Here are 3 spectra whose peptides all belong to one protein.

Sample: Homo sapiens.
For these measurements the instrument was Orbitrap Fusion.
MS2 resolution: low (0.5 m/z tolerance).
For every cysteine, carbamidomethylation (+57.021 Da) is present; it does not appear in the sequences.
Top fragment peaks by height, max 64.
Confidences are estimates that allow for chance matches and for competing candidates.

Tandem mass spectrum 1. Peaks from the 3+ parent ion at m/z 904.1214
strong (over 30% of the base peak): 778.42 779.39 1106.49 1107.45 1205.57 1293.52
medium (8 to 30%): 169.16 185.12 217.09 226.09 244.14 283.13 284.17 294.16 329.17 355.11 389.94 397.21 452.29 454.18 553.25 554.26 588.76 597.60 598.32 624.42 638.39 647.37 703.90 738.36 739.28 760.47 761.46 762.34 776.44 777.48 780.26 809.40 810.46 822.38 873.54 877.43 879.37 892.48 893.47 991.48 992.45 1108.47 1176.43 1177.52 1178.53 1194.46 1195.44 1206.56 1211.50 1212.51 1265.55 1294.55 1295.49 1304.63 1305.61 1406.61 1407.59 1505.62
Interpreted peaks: 185.12 is y1, 397.21 is y3, 454.18 is y4, 553.25 is y5, 778.42 is y7, 877.43 is y8, 991.48 is y9, 1106.49 is y10, 1205.57 is y11, 1304.63 is y12, 822.38 is b7, 879.37 is b8, 1194.46 is b11, 1293.52 is b12, 647.37 is b12++, 1406.61 is b13, 703.90 is b13++, 1505.62 is b14, 283.13 is y2-NH3, 1176.43 is b11-H2O, 1177.52 is b11-NH3, 638.39 is b12-H2O++, 779.39 is y7 13C, 1178.53 is b11-NH3 13C, 1195.44 is b11 13C, 1206.56 is y11 13C, 1294.55 is b12 13C, 1305.61 is y12 13C, 1407.59 is b13 13C
Top candidate: DR(+10)PQEADGIDSVIVVDNVPQVGPDR(+10)
P(correct): 99%

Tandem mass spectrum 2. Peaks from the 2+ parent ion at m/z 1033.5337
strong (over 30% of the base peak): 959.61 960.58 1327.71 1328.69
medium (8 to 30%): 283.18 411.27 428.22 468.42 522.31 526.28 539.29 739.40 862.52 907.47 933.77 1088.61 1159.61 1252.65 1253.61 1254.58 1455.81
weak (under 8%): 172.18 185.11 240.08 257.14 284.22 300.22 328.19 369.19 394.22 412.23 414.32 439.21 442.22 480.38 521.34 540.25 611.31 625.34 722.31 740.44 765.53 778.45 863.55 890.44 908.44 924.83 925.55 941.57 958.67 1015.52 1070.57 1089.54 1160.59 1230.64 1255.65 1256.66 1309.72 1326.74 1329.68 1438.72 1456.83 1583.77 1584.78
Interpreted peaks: 185.11 is y1, 411.27 is y3, 468.42 is y4, 765.53 is y7, 862.52 is y8, 959.61 is y9, 1088.61 is y10, 1159.61 is y11, 1230.64 is y12, 1327.71 is y13, 1455.81 is y14, 1583.77 is y15, 933.77 is y18++, 611.31 is b6, 739.40 is b7, 907.47 is b9, 394.22 is y3-NH3, 941.57 is y9-H2O, 1070.57 is y10-H2O, 1309.72 is y13-H2O, 1438.72 is y14-NH3, 722.31 is b7-NH3, 890.44 is b9-NH3, 412.23 is y3 13C, 740.44 is b7 13C, 863.55 is y8 13C, 908.44 is b9 13C, 960.58 is y9 13C, 1160.59 is y11 13C, 1328.69 is y13 13C, 1456.83 is y14 13C, 1584.78 is y15 13C
Top candidate: AEPGQQQPAAEPPPAEGLLR(+10)
P(correct): 95%

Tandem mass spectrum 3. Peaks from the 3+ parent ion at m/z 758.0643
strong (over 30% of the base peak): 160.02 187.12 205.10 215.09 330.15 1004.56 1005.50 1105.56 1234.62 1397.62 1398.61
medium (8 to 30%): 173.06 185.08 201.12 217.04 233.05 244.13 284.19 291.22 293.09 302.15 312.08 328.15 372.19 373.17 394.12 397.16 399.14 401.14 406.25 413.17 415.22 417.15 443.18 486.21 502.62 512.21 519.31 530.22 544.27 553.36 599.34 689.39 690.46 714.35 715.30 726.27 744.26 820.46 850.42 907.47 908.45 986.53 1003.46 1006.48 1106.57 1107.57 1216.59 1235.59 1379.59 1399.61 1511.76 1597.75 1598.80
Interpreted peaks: 291.22 is y2, 406.25 is y3, 519.31 is y4, 689.39 is y6, 820.46 is y7, 907.47 is y8, 1004.56 is y9, 1105.56 is y10, 553.36 is y10++, 1234.62 is y11, 1397.62 is y12, 1597.75 is y14, 714.35 is y19+++, 233.05 is b2, 986.53 is y9-H2O, 1216.59 is y11-H2O, 215.09 is b2-H2O, 328.15 is b3-H2O, 443.18 is b4-H2O, 744.26 is b7-H2O, 205.10 is a2, 544.27 is b5-H2O or y10-H2O++, 690.46 is y6 13C, 908.45 is y8 13C, 1005.50 is y9 13C, 1106.57 is y10 13C, 1235.59 is y11 13C, 1398.61 is y12 13C, 1598.80 is y14 13C
Top candidate: MTLDTLSIYETPSMGLLDK(+8)K(+8)
P(correct): 99%

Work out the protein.
Eukaryotic translation initiation factor 3 subunit B (EIF3B, P55884).

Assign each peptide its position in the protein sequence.
AEPGQQQPAAEPPPAEGLLR (17-36), DRPQEADGIDSVIVVDNVPQVGPDR (175-199), MTLDTLSIYETPSMGLLDKK (441-460).

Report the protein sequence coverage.
65 of 814 amino acid residues (8%).